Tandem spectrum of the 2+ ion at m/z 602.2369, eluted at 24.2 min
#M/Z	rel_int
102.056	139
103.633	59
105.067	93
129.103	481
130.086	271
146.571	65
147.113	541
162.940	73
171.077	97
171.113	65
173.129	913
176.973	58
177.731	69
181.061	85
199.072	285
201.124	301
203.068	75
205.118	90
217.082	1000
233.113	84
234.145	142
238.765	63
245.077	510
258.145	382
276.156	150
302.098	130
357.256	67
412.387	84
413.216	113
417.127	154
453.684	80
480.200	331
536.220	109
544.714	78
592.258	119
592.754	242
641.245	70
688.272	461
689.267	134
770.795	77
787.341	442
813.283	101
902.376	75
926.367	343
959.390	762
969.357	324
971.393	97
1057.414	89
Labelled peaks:
m/z 147.113: y1 +K
m/z 276.156: y2 +E
m/z 413.216: y3 +H
m/z 688.272: y5 +C(+57.02)N(+0.98)
m/z 787.341: y6 +V
m/z 902.376: y7 +D
m/z 959.390: y8 +G
m/z 480.200: y8++
m/z 544.714: y9++ +E
m/z 245.077: b2 +DE
m/z 302.098: b3 +G
m/z 417.127: b4 +D
m/z 129.103: y1-H2O
m/z 130.086: y1-NH3
m/z 258.145: y2-H2O
m/z 217.082: a2
m/z 102.056: imm E
Best match: DEGDVC(+57.02)N(+0.98)HEK (99%)
Mods: carbamidomethylation on C6 and deamidation on N7 | Monoisotopic mass: 1202.4510 Da | Backbone bonds with an ion: 8 of 9 | Organism: Homo sapiens | Precursor neutral mass: 1202.459 Da | Order taken from the database: C6-N7

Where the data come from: Organism of origin: Homo sapiens. Sample conditions: material: colorectal tissue, microdissected cells (FFPE); clinical group: adenoma. Proteolysis: trypsin. Note that fragmentation was by HCD.